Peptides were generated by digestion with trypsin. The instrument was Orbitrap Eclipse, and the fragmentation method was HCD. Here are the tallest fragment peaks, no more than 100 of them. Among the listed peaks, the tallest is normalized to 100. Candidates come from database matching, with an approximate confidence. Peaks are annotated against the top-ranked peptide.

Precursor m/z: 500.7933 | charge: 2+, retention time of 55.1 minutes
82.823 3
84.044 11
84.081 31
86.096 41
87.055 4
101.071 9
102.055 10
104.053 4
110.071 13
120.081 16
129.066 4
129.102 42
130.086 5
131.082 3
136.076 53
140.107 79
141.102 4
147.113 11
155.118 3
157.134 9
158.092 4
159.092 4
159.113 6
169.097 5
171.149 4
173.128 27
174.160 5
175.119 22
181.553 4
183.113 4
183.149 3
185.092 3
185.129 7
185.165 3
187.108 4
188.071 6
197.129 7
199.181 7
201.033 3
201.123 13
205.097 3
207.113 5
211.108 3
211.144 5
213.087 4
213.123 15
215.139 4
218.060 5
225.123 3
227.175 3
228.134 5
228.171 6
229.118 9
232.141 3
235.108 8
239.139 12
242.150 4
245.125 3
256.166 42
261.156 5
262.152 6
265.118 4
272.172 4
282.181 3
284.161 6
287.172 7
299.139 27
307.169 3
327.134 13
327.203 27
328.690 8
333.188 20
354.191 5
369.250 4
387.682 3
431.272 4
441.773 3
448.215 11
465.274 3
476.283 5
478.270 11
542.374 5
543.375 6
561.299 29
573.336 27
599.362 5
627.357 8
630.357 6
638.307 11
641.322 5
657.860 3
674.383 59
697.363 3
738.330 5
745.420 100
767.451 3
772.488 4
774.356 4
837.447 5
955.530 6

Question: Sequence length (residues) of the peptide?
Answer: Length: 9 residues.

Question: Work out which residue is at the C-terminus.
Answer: Residue: arginine (R).

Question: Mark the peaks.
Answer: 86.096 L/I immonium; 158.092 y1-NH3; 175.119 y1; 228.171 a2; 239.139 b2-NH3; 245.125 y2-NH3; 256.166 b2; 262.152 y2; 327.203 b3; 328.690 y6-H2O^2; 333.188 y3; 369.250 K[+56.0262]AI internal; 448.215 y4; 465.274 y8^2; 561.299 y5; 674.383 y6; 745.420 y7

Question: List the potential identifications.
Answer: AK[+56.0262]AILDASR
Est. probability: 90%